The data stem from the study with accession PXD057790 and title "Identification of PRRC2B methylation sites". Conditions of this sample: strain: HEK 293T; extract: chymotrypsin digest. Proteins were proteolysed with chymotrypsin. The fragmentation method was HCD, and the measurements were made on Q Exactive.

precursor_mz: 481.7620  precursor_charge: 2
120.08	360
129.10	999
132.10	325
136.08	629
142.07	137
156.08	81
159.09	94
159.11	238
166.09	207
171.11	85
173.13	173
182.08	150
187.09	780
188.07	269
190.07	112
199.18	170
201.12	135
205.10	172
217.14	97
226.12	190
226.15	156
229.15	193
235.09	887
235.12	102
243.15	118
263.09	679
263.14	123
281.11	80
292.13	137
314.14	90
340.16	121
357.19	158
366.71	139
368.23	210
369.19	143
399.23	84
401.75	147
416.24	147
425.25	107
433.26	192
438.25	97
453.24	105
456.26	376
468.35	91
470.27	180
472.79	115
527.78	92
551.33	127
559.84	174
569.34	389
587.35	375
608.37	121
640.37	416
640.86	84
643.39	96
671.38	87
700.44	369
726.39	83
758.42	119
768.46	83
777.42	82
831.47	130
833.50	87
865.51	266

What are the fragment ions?
235.09 (a2); 263.09 (b2); 587.35 (y6); 700.44 (y7); 132.10 (y1); 357.19 (int GGNK); 416.24 (y8 2+); 831.47 (y8); 399.23 (int GNKV)

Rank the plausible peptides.
1. MMIGGNKVL - confident

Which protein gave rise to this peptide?
Small ribosomal subunit protein uS7m (MRPS7, Q9Y2R9), residues 98 to 106.